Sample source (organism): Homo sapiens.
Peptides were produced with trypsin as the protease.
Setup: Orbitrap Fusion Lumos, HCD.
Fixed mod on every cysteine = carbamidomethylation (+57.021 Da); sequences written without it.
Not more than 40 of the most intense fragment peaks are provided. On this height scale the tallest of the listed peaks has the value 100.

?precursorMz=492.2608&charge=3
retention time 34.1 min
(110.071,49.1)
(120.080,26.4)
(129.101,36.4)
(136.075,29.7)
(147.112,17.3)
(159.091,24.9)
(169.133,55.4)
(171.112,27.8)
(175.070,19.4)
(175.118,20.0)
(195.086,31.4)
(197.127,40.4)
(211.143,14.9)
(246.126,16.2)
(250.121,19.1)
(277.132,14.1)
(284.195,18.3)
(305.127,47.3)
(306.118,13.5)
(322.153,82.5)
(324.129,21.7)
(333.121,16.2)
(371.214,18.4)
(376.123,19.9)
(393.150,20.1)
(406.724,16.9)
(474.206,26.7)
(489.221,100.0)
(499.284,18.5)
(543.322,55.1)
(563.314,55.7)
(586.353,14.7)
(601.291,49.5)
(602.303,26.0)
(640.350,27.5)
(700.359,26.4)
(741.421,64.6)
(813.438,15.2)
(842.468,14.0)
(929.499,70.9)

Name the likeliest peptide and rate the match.
#1 WYPVSTPTPNKGK (near certain)

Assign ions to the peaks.
mz,ion
147.112,y1
543.322,y5
741.421,y7
371.214,y7^2+
842.468,y8
929.499,y9
563.314,y11^2+
129.101,y1-18
322.153,a2
136.075,imm(Y)
159.091,imm(W)